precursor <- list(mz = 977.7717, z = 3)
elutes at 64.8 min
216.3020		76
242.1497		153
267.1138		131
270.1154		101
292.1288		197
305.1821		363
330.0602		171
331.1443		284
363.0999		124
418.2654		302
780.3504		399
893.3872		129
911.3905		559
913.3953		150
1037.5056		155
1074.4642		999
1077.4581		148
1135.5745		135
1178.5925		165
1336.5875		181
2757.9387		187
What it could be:
1. AVC(+57.02)PSGTFEYQNLQYVYMC(+57.02)SDLGTK, probability 90%
Formula: C128H191N31O42S3
Precursor mass error: +0.3 ppm
Share of listed intensity explained: 70%
Measured neutral mass: 2930.293 Da
Annotated peaks: internal LQ (242.1497) | internal YQ (292.1288) | y3 (305.1821) | b3 (331.1443) | y4 (418.2654) | y7 (780.3504) | y8-H2O (893.3872) | y8 (911.3905) | y9 (1074.4642) | y11 (1336.5875)

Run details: Sample details: organism: Bacillus sp. The protease here was trypsin.